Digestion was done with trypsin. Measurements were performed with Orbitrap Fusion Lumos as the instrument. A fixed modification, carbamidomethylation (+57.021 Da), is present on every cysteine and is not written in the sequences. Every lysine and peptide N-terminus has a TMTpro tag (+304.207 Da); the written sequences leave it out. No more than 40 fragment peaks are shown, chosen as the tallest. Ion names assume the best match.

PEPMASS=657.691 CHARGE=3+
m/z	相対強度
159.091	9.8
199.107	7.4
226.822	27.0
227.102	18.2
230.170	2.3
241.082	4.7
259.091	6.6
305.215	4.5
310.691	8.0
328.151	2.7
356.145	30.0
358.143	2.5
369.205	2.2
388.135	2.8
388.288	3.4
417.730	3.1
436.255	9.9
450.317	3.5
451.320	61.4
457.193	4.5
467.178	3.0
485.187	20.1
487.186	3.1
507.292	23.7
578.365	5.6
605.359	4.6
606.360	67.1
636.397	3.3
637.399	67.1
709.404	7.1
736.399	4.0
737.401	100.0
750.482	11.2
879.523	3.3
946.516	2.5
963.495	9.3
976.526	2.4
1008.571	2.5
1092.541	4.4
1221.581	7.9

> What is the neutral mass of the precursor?
Neutral mass = 3 × (m/z − 1.00728) = 1970.051 Da.

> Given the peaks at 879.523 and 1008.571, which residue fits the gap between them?
A difference of 129.048 is observed; it matches glutamate (E), residue mass 129.043.

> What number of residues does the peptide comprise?
Its length is 11 residues.

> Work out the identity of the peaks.
ion	m/z
immonium W	159.09
PE-CO internal	199.11
PE internal	227.10
EE-H2O internal	241.08
EE internal	259.09
cleaved tag	305.22
y2-NH3^2+	310.69
PEE internal	356.15
MPE internal	358.14
EEE internal	388.14
b1	436.26
y1	451.32
PEEE internal	485.19
MPEE internal	487.19
b2	507.29
a3	578.37
b3	606.36
y2	637.40
a4	709.40
b4	737.40
y3	750.48
y4	879.52
b6	963.50
y5	1008.57
b7	1092.54
b8	1221.58

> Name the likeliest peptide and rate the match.
MAVMPEEELWK
Confidence: near certain
Could also be: none